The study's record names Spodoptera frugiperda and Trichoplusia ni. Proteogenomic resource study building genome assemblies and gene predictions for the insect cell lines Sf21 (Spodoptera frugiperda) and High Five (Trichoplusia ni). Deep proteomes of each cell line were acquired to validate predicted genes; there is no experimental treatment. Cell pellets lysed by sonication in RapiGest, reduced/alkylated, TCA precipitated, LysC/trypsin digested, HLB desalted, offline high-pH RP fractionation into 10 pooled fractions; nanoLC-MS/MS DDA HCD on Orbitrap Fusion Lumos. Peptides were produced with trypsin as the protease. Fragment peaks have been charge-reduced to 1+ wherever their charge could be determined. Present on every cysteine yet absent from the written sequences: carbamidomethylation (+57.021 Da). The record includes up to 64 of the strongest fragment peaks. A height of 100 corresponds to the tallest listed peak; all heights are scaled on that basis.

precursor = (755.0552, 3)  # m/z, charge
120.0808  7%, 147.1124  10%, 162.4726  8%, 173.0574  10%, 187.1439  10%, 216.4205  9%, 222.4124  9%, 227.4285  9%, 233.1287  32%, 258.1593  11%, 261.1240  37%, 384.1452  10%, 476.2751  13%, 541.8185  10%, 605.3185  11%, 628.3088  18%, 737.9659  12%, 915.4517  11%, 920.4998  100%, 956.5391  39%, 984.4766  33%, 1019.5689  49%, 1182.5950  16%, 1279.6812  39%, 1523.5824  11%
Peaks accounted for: 147.1124 y1 +K, 476.2751 y4 +TLD, 605.3185 y5 +E, 920.4998 y8 +TTL, 1019.5689 y9 +V, 1279.6812 y11 +PY, 628.3088 b5, 984.4766 b9, 258.1593 a2, 233.1287 int(PY-CO), 261.1240 int(PY)
Peptide: WVDQVVEGAPYVTTLETLDK (prob. 0.90)
Modified residues: none
Precursor mass error: +0.8 ppm
Explained intensity: 67%
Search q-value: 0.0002
Observed mass: 2262.144 Da
Order taken from the database: W1-V5, V6-A9, P10-Y11, T13-L15, T17-D19